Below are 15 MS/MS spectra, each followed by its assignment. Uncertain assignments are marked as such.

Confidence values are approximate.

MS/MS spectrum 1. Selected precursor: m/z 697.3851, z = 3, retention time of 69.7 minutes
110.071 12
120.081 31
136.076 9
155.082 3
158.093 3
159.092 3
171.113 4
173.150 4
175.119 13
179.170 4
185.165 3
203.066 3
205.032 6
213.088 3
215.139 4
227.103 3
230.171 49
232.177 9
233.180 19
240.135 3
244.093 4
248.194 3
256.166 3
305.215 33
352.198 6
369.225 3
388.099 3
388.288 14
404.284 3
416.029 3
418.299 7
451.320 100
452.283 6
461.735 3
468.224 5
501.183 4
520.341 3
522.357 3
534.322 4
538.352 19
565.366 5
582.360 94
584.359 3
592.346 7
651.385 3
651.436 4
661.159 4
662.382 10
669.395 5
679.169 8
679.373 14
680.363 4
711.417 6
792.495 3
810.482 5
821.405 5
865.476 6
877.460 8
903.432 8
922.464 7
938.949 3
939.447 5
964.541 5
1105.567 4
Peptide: [TMTpro]-FLNEGVMNAVAASLPPR, probability 99%
Calculated mass: 2089.1315 Da; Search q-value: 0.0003; Species: Homo sapiens
Annotation: y1+ 175.119, y3+ 369.225, y7+ 711.417, y8+ 810.482, b1+ 452.283, b2+ 565.366, b5+ 865.476, b6+ 964.541, y1-NH3+ 158.093, y3-NH3+ 352.198, b3-NH3+ 662.382, imm F 120.081, tag ion 305.215

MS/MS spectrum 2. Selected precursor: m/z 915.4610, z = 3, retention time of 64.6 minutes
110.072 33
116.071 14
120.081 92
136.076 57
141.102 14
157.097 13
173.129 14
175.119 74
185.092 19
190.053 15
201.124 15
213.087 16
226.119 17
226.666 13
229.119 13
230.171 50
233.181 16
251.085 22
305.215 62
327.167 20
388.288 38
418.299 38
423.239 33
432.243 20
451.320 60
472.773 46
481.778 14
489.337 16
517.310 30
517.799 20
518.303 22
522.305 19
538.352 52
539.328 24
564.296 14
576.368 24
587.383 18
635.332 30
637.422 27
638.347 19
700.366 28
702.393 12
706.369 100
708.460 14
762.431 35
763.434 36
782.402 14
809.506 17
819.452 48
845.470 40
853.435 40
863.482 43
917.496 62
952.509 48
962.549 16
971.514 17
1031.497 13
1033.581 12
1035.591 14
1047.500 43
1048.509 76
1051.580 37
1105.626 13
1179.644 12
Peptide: [TMTpro]-LASGETVAAFCLTEPSSGSDAASIR, probability 90%
Calculated mass: 2743.3659 Da; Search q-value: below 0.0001; Species: Homo sapiens
Annotation: y1+ 175.119, y5+ 517.310, y11+ 1047.500, b1+ 418.299, b2+ 489.337, b3+ 576.368, b5+ 762.431, b6+ 863.482, b7+ 962.549, b8+ 1033.581, b6-H2O+ 845.470, imm F 120.081, tag ion 305.215

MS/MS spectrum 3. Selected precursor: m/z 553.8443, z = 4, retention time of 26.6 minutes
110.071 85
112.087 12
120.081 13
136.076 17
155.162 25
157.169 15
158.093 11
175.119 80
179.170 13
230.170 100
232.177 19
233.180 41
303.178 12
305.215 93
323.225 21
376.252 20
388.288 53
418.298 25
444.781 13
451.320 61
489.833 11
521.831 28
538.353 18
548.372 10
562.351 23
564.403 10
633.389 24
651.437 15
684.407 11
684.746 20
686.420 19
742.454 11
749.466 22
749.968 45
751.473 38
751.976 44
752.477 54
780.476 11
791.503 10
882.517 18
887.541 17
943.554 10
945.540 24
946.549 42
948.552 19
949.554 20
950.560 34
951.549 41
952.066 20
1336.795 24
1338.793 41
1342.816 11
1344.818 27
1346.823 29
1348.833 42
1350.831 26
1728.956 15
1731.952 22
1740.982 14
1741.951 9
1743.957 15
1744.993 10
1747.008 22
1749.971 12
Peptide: [TMTpro]-LQK[TMTpro]EQEK[TMTpro]LQR, probability 90%
Calculated mass: 2211.3521 Da; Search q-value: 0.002; Species: Homo sapiens
Annotation: y1+ 175.119, y2+ 303.178, b1+ 418.298, b3++ 489.833, y1-NH3+ 158.093, imm R-NH3 112.087, tag ion 305.215

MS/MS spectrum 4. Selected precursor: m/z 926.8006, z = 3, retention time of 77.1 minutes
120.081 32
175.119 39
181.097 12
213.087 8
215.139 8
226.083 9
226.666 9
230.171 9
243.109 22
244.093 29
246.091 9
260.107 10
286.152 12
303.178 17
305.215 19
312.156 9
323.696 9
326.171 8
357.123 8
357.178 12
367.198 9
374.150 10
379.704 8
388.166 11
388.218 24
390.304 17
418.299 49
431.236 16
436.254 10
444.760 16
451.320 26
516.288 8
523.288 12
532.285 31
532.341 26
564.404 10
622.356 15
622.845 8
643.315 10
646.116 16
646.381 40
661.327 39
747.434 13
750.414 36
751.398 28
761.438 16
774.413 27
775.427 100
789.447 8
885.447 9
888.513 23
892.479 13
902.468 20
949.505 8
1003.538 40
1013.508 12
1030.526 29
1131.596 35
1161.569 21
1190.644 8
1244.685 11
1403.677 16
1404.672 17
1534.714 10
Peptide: [TMTpro]-INNEIDQLMNQMQQIETQQR, probability 99%
Calculated mass: 2777.3761 Da; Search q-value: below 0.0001; Species: Homo sapiens
Annotation: y1+ 175.119, y2+ 303.178, y3+ 431.236, y4+ 532.285, y5+ 661.327, y6+ 774.413, y7+ 902.468, y8+ 1030.526, y9+ 1161.569, y11+ 1403.677, y12+ 1534.714, b1+ 418.299, b2+ 532.341, b3+ 646.381, b4+ 775.427, b5+ 888.513, b6+ 1003.538, b7+ 1131.596, b8+ 1244.685, y2-NH3+ 286.152, y5-H2O+ 643.315, y7-NH3+ 885.447, y8-NH3+ 1013.508, a1+ 390.304, a4+ 747.434, internal NE-H2O 226.083, internal NQ 243.109, internal NE 244.093, internal MN 246.091, internal QM 260.107, internal NEI 357.178, internal MNQ 374.150, internal QMQ 388.166, tag ion 305.215, y11+ 13C 1404.672

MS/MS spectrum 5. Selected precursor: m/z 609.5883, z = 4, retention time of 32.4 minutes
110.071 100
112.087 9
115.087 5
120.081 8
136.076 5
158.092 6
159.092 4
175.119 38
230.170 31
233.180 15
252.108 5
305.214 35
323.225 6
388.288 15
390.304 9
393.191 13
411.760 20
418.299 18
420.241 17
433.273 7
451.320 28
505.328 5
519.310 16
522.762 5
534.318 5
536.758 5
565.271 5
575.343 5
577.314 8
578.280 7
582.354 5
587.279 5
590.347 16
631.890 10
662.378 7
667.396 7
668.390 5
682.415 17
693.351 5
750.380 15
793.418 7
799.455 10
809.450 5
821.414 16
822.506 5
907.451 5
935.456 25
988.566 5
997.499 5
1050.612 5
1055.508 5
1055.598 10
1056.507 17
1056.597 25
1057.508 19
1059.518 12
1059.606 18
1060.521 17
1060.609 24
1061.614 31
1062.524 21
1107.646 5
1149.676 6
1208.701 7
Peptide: [TMTpro]-DVACGANHTLVLDSQK[TMTpro]R, probability 99%
Calculated mass: 2434.3248 Da; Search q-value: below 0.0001; Species: Homo sapiens
Annotation: y1+ 175.119, y4+ 822.506, y4++ 411.760, y6+ 1050.612, y7+ 1149.676, y7++ 575.343, y8++ 631.890, y9++ 682.415, b1+ 420.241, b2+ 519.310, b3+ 590.347, b4+ 693.351, b5+ 750.380, b6+ 821.414, b7+ 935.456, b8++ 536.758, b9++ 587.279, y1-NH3+ 158.092, y11-NH3++ 799.455, b9-H2O++ 578.280, a6+ 793.418, internal NH 252.108, imm H 110.071, imm R-NH3 112.087, tag ion 305.214

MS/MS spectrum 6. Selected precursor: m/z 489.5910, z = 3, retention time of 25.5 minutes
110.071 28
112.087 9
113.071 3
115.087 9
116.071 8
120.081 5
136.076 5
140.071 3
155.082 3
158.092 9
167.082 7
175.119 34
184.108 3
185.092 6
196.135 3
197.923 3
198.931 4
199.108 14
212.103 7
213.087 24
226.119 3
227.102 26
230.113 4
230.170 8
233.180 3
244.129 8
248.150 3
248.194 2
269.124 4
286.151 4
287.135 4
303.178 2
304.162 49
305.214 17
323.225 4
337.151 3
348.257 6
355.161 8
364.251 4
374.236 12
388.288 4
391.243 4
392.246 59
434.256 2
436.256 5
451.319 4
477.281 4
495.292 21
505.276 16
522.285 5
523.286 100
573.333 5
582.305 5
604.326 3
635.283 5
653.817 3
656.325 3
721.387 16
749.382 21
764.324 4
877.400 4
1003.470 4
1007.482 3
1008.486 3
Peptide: [TMTpro]-ERLELCDER, probability 99%
Calculated mass: 1465.7520 Da; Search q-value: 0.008; Species: Homo sapiens
Annotation: y1+ 175.119, y2+ 304.162, y5+ 635.283, y6+ 764.324, b1+ 434.256, b7++ 582.305, y1-NH3+ 158.092, y2-H2O+ 286.151, y2-NH3+ 287.135, b2-NH3+ 573.333, imm R-NH3 112.087, tag ion 305.214

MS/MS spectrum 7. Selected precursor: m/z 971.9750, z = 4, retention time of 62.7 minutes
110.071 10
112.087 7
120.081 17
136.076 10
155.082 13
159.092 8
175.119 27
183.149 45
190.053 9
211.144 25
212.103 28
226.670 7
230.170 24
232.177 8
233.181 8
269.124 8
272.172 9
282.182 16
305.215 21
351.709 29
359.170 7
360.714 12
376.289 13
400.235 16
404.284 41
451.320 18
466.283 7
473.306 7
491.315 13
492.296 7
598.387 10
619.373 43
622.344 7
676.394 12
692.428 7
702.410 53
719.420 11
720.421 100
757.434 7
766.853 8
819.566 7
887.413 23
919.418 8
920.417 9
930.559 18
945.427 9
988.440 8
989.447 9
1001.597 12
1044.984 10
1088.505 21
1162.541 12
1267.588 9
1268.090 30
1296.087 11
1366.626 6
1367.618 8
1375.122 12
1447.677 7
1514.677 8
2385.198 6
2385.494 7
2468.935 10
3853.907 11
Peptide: [TMTpro]-VSQTPIAAGTGPNFSLSDLESSSYYSM[Oxidation]SPGAMRR, probability 35%; else [TMTpro]-VSQTPIAAGTGPNFSLSDLESSSYYSMSPGAM[Oxidation]RR, probability 25%; else something else, probability 40%
The peaks do not settle the modification site.
Annotation under the best match: y1+ 175.119, y16++ 919.418, b1+ 404.284, b2+ 491.315, b3+ 619.373, b4+ 720.421, b6+ 930.559, b7+ 1001.597, y16-CH4SO++ 887.413, b2-H2O+ 473.306, b4-H2O+ 702.410, a1+ 376.289, a4+ 692.428, internal GPN 269.124, internal PIA 282.182, internal PNF 359.170, imm R-NH3 112.087, imm F 120.081, imm Y 136.076, tag ion 305.215

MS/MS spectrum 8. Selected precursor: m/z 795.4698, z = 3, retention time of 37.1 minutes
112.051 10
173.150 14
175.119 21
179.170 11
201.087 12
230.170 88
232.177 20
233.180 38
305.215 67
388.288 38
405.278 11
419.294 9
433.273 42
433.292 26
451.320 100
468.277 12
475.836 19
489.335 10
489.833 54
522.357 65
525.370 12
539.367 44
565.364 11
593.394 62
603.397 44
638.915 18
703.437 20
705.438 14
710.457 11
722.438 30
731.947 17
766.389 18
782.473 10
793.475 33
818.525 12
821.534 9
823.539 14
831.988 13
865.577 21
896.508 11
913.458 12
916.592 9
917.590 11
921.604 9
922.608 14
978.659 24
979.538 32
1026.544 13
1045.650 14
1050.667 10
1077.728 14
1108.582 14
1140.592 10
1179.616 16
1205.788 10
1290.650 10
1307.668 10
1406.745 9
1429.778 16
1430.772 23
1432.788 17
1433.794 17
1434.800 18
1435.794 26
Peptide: [TMTpro]-QK[TMTpro]IVQAEGEAEAAK[TMTpro], probability 99%
Calculated mass: 2383.3893 Da; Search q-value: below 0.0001; Species: Homo sapiens
Annotation: y1+ 451.320, y2+ 522.357, y3+ 593.394, y4+ 722.438, y5+ 793.475, y7+ 979.538, y8+ 1108.582, y9+ 1179.616, y10+ 1307.668, y11+ 1406.745, b1+ 433.273, b2+ 865.577, b2++ 433.292, b3+ 978.659, b3++ 489.833, b4+ 1077.728, b4++ 539.367, b5+ 1205.788, b5++ 603.397, b6++ 638.915, b7++ 703.437, b8++ 731.947, b10++ 831.988, b11++ 896.508, y10-NH3+ 1290.650, a1+ 405.278, internal AE 201.087, tag ion 305.215

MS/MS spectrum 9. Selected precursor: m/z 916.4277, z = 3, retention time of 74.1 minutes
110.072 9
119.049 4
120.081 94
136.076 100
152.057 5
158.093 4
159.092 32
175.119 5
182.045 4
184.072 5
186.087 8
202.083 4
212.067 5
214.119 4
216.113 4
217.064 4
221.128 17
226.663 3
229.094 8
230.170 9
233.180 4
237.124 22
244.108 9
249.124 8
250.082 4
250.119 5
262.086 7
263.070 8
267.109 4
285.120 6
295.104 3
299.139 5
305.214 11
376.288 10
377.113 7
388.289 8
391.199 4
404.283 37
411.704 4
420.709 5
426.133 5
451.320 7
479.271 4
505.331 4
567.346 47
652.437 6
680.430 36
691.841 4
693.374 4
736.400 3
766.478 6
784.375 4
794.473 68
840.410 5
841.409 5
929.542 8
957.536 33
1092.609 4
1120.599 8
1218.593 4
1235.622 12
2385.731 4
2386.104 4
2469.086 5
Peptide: [TMTpro]-VYINYYDM[Oxidation]NAANVGWNNSTFA, probability 90%
Calculated mass: 2746.2658 Da; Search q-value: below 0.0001; Species: Homo sapiens
Annotation: y2+ 237.124, b1+ 404.283, b2+ 567.346, b3+ 680.430, b4+ 794.473, b5+ 957.536, b6+ 1120.599, b7+ 1235.622, b7-NH3+ 1218.593, a1+ 376.288, a3+ 652.437, a4+ 766.478, a5+ 929.542, a6+ 1092.609, internal NA-CO 158.093, internal NS-H2O 184.072, internal NA 186.087, internal NS 202.083, internal NV 214.119, internal GW-CO 216.113, internal TF-CO 221.128, internal NN 229.094, internal GW 244.108, internal TF 249.124, internal M[Oxidation]N 262.086, internal DM[Oxidation] 263.070, internal DM[Oxidation]N 377.113, internal YIN 391.199, internal YDM[Oxidation] 426.133, imm F 120.081, imm Y 136.076, imm W 159.092, tag ion 305.214

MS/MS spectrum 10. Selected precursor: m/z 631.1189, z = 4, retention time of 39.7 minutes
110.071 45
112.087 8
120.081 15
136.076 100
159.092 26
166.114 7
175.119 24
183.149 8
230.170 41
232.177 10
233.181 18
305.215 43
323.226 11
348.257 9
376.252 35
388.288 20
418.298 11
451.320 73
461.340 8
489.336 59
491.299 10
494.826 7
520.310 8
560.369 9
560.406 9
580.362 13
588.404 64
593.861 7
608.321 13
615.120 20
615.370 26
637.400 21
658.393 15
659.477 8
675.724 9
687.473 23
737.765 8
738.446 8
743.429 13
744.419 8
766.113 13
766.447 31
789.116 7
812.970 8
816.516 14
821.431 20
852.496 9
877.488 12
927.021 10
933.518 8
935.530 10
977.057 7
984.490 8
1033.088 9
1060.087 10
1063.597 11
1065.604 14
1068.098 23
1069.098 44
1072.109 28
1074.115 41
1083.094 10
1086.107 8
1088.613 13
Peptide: [TMTpro]-ALVVEM[Oxidation]SRPRPLNTWK[TMTpro], probability 99%
Calculated mass: 2520.4496 Da; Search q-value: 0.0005; Species: Homo sapiens
Annotation: y1+ 451.320, y2+ 637.400, y3+ 738.446, y4+ 852.496, y8++ 658.393, y9+++ 491.299, y10+++ 520.310, b1+ 376.252, b2+ 489.336, b3+ 588.404, b4+ 687.473, b5+ 816.516, a1+ 348.257, a2+ 461.340, a3+ 560.406, a4+ 659.477, prec-CH4SO++++ 615.120, imm R-NH3 112.087, imm W 159.092, tag ion 305.215, prec-CH4SO++++ 13C 615.370

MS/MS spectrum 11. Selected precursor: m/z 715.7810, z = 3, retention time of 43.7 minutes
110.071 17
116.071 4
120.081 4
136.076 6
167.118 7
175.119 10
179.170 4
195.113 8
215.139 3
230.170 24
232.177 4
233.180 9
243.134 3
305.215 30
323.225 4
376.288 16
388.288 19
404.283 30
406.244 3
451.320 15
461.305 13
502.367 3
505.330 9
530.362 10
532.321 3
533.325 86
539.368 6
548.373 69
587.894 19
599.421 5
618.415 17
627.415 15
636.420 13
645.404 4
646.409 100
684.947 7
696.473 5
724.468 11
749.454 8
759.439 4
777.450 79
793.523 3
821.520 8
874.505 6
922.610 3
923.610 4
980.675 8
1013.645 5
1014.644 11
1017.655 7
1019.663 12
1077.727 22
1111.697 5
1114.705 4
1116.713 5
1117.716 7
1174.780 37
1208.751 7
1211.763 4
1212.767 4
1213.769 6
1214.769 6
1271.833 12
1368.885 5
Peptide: [TMTpro]-VEIMPPPPK[TMTpro]PK[TMTpro], probability 99%
Calculated mass: 2144.3213 Da; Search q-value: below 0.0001; Species: Homo sapiens
Annotation: y1+ 451.320, y2+ 548.373, y3+ 980.675, y4+ 1077.727, y4++ 539.368, y5+ 1174.780, y5++ 587.894, y6+ 1271.833, y6++ 636.420, y7+ 1368.885, y7++ 684.947, b1+ 404.283, b2+ 533.325, b3+ 646.409, b4+ 777.450, b5+ 874.505, y2-H2O+ 530.362, b4-H2O+ 759.439, a1+ 376.288, a2+ 505.330, a3+ 618.415, a4+ 749.454, internal PP-CO 167.118, internal PP 195.113, internal EI-CO 215.139, internal EI 243.134, internal PPK[TMTpro] 627.415, internal PPPK[TMTpro] 724.468, internal PPPPK[TMTpro] 821.520, tag ion 305.215

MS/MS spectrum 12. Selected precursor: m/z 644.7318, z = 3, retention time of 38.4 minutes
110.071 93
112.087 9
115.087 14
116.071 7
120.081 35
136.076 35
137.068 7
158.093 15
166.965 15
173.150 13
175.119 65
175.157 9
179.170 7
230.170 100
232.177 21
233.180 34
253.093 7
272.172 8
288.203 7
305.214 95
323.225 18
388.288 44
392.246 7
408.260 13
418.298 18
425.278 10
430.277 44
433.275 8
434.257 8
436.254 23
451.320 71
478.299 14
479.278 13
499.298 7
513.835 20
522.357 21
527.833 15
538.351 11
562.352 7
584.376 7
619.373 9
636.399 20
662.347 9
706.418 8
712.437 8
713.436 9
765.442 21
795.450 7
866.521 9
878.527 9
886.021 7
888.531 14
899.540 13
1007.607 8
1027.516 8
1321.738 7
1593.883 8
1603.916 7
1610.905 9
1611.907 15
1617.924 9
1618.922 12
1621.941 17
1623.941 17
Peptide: [TMTpro]-MK[TMTpro]SVIENAK[TMTpro], probability 99%
Calculated mass: 1931.1696 Da; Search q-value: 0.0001; Species: Homo sapiens
Annotation: y1+ 451.320, y2+ 522.357, y3+ 636.399, y4+ 765.442, y5+ 878.527, b1+ 436.254, b3++ 478.299, b4++ 527.833, b5++ 584.376, y3-NH3+ 619.373, a1+ 408.260, tag ion 305.214

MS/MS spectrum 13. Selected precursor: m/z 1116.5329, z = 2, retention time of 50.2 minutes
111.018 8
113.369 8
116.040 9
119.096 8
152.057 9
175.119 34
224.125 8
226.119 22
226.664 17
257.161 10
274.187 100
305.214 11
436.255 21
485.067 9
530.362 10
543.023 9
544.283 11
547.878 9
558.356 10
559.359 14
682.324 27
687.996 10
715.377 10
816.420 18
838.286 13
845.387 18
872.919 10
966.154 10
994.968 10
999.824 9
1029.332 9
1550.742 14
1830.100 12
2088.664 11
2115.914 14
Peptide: [TMTpro]-MMDYLQGSGETPQTDVR, probability 90%
Calculated mass: 2231.0523 Da; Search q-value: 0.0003; Species: Homo sapiens
Annotation: y1+ 175.119, y2+ 274.187, y6+ 715.377, y7+ 816.420, y14+ 1550.742, b1+ 436.255, b3+ 682.324, b4+ 845.387, y2-NH3+ 257.161, internal PQ 226.119, tag ion 305.214

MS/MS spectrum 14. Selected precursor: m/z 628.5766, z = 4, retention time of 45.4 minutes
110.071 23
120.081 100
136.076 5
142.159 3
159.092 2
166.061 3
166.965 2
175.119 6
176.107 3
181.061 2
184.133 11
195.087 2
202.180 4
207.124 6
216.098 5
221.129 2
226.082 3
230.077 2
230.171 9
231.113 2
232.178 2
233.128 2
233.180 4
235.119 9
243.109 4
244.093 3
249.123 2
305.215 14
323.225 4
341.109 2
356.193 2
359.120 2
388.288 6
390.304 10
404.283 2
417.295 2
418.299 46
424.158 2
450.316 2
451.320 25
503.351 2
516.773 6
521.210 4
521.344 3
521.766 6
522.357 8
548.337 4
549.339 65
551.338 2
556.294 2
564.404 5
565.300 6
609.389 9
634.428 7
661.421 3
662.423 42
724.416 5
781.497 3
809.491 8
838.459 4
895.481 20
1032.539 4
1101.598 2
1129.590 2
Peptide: [TMTpro]-IMLFTNEDNPHGNDSAK[TMTpro], probability 99%
Calculated mass: 2510.2721 Da; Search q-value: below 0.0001; Species: Homo sapiens
Annotation: y1+ 451.320, y2+ 522.357, y3+ 609.389, y4+ 724.416, y5+ 838.459, y6+ 895.481, y7+ 1032.539, y7++ 516.773, y8+ 1129.590, y8++ 565.300, b1+ 418.299, b2+ 549.339, b3+ 662.423, b4+ 809.491, y8-H2O++ 556.294, a1+ 390.304, a2+ 521.344, a3+ 634.428, a4+ 781.497, internal HG 195.087, internal PH-CO 207.124, internal TN 216.098, internal FT-CO 221.129, internal NE-H2O 226.082, internal DN 230.077, internal FT-H2O 231.113, internal PH 235.119, internal NE 244.093, internal FT 249.123, internal NED-H2O 341.109, internal NED 359.120, internal HGND 424.158, internal PHGND 521.210, imm H 110.071, imm F 120.081, tag ion 305.215

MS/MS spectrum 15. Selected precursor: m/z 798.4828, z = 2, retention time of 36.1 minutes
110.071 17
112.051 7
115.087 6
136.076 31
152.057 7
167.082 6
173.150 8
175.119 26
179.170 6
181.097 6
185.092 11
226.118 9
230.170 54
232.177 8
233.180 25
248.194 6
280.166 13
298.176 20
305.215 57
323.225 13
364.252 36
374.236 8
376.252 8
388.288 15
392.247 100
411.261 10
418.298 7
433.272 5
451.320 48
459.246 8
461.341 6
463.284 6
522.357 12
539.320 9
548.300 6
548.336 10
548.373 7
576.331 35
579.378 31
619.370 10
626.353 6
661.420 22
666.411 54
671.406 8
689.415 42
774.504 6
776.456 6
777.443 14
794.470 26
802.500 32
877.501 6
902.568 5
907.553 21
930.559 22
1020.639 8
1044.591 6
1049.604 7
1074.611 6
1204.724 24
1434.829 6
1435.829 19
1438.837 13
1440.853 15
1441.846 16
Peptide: [TMTpro]-SPSLLQSGAK[TMTpro], probability 99%
Calculated mass: 1594.9540 Da; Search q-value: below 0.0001; Species: Homo sapiens
Annotation: y1+ 451.320, y2+ 522.357, y3+ 579.378, y4+ 666.411, y5+ 794.470, y6+ 907.553, y7+ 1020.639, y9+ 1204.724, b1+ 392.247, b3+ 576.331, b4+ 689.415, b5+ 802.500, b6+ 930.559, b8+ 1074.611, y5-H2O+ 776.456, y5-NH3+ 777.443, b4-H2O+ 671.406, a1+ 364.252, a3+ 548.336, a4+ 661.420, a5+ 774.504, a6+ 902.568, internal PS-H2O 167.082, internal PS 185.092, internal PSL-H2O 280.166, internal PSL 298.176, internal PSLL 411.261, internal PSLLQ 539.320, internal PSLLQS 626.353, tag ion 305.215

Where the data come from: Sample origin: Homo sapiens. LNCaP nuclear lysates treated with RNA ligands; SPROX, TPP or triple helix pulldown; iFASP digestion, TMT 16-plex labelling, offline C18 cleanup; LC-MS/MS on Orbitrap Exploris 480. Sample details: strain: LNCaP; material: nuclear lysate. The proteins underwent trypsin digestion. The instrument in this experiment was Orbitrap Exploris 480; ions were fragmented by HCD.